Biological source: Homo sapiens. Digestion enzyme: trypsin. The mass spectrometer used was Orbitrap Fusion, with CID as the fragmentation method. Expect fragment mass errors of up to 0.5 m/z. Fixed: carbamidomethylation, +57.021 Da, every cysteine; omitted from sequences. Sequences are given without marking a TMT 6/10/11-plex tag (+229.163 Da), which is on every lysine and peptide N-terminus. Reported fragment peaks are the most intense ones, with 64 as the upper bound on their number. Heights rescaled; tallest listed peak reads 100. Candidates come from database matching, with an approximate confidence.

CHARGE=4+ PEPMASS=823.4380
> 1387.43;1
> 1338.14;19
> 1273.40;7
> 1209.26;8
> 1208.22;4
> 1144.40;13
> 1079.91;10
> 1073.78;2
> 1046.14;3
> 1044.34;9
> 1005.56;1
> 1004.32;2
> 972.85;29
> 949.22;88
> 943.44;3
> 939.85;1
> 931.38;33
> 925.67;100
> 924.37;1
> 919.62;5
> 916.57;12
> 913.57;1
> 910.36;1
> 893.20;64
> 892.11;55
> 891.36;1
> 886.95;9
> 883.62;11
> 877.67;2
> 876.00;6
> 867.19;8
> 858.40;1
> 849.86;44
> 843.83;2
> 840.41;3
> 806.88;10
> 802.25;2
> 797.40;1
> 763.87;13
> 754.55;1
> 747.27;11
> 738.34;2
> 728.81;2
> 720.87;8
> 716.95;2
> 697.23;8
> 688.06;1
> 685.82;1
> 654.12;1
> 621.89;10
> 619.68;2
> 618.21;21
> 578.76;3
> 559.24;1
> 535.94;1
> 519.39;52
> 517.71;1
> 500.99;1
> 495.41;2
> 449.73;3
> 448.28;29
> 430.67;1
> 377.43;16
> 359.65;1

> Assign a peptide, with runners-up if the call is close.
KEAAEEKEEEPEAEEEEVAAK
Conf.: firm

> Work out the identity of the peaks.
949.22	b19+++
892.11	b17+++
931.38	b10++
972.85	b20+++
1338.14	b17++
1144.40	b14++
1079.91	b13++
1044.34	b12++
1273.40	b16++
1208.22	y17-H2O++
840.41	b4-H2O

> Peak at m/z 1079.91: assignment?
Identity of m/z 1079.91: b13++ - the first 13 residues (KEAAEEKEEEPEA), charge 2+.